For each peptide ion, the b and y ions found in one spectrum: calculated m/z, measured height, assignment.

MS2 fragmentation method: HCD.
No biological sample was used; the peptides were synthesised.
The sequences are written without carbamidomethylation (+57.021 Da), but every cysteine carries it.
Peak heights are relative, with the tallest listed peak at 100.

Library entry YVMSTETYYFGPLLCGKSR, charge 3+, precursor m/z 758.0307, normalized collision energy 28
175.1190 2 y1+
262.1510 2 y2+
263.1390 53 b2+
304.1527 1 y5++
390.2459 1 y3+
394.1795 5 b3+
447.2674 3 y4+
465.7631 3 y8++
481.2115 2 b4+
494.2738 4 y9++
567.8080 7 y10++
582.2592 1 b5+
607.2980 8 y5+
649.3397 9 y11++
711.3018 1 b6+
720.3821 4 y6+
730.8714 11 y12++
781.3952 18 y13++
845.9165 13 y14++
896.4404 20 y15++
930.5189 9 y8+
939.9564 44 y16++
987.5404 21 y9+
1005.4766 91 y17++
1005.9706 100 b17++
1055.0109 7 y18++
1134.6088 12 y10+
1297.6721 9 y11+
1460.7355 2 y12+
1561.7832 1 y13+

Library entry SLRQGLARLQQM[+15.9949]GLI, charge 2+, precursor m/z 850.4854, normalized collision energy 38
132.1019 21 y1+
201.1234 37 b2+
245.1860 30 y2+
357.2245 100 b3+
441.7670 38 b8++
485.2831 24 b4+
498.3091 28 b9++
562.3384 34 b10++
626.3677 28 b11++
655.3886 36 b6+
726.4257 54 b7+

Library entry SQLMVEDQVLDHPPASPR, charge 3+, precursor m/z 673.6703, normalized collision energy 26
175.1190 1 y1+
216.0979 67 b2+
272.1717 1 y2+
312.6768 2 y6++
329.1819 35 b3+
359.2037 1 y3+
381.2063 1 y7++
438.7198 1 y8++
460.2224 8 b4+
495.2618 3 y9++
527.2936 3 y5+
544.7960 1 y10++
559.2908 5 b5+
608.8253 6 y11++
624.3464 20 y6+
666.3387 15 y12++
688.3334 1 b6+
730.8600 46 y13++
761.4053 6 y7+
780.3943 70 y14++
845.9145 85 y15++
876.4323 4 y8+
902.4565 100 y16++
989.5163 3 y9+
1088.5847 1 y10+

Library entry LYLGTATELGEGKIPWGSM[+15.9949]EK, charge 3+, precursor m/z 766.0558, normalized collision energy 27
147.1128 1 y1+
212.0990 1 y3++
276.1554 1 y2+
277.1547 100 b2+
390.2387 10 b3+
423.1908 1 y3+
425.6918 12 y7++
447.2602 2 b4+
482.2339 1 y8++
510.2228 1 y4+
546.2813 1 y9++
548.3079 2 b5+
567.2443 6 y5+
574.7921 2 y10++
619.3450 1 b6+
667.3535 1 b13++
667.8241 5 y12++
723.8956 1 b14++
724.3661 5 y13++
753.3236 2 y6+
788.8875 4 y14++
839.4113 12 y15++
849.4352 1 b8+
850.3763 41 y7+
874.9298 14 y16++
925.4537 10 y17++
953.9644 60 y18++
962.5193 1 b9+
963.4604 5 y8+
1010.5064 70 y19++
1011.0060 82 b19++
1091.5554 1 y9+
1092.0381 9 y20++
1148.5769 4 y10+
1148.5834 4 b11+
1277.6195 1 y11+
1333.6998 2 b13+
1334.6409 6 y12+
1446.7838 1 b14+
1447.7250 2 y13+
1576.7676 1 y14+

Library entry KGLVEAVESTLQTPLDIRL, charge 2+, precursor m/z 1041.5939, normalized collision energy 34
186.1237 3 b2+
288.2030 19 y2+
299.2078 14 b3+
398.2762 25 b4+
401.2871 100 y3+
516.3140 6 y4+
527.3188 14 b5+
598.3559 20 b6+
629.3981 1 y5+
697.4243 18 b7+
726.4509 25 y6+
826.4669 9 b8+
827.4985 16 y7+
913.4989 3 b9+
955.5571 10 y8+
976.0466 2 b18++
1014.5466 3 b10+
1068.6411 7 y9+
1127.6306 4 b11+
1169.6888 6 y10+
1255.6892 3 b12+
1256.7208 14 y11+
1356.7369 2 b13+
1385.7634 10 y12+
1484.8319 3 y13+
1555.8690 1 y14+